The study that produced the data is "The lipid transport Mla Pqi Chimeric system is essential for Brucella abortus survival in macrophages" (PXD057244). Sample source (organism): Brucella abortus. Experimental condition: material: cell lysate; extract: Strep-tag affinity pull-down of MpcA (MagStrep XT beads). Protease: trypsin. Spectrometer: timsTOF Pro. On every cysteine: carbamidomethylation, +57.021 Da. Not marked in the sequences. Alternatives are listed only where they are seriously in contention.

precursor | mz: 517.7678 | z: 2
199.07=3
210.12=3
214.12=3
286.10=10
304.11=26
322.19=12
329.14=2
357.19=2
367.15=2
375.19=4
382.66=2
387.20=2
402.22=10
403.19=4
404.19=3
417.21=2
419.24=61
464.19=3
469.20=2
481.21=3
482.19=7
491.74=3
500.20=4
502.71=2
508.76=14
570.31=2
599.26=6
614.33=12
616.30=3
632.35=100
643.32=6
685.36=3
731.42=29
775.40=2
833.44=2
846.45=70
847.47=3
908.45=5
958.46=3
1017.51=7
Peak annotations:
y2 +FR 322.19
y3 +P 419.24
y5 +NV 632.35
y6 +V 731.42
y7 +D 846.45
b3 +STD 304.11
b4 +V 403.19
b6 +NV 616.30
y3-NH3 402.22
b3-H2O 286.10
b5-NH3 500.20
b6-NH3 599.26
a4 375.19
precursor-H2O++ 508.76
internal-VN 214.12
internal-DVN 329.14
ID: STDVNVPFR (99%)
Modified residues: none | Chemical formula: C45H71N13O15 | Calculated mass: 1033.5193 Da | Matched intensity: 81% | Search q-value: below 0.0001 | Source protein: Outer membrane protein beta-barrel domain-containing protein (BruAb1_1464, Q57C42) | Protein positions: 60-68 | Organism: Brucella abortus | Precursor neutral mass: 1033.521 Da | Stretches of unproven order: S1-T2, N5-V6, F8-R9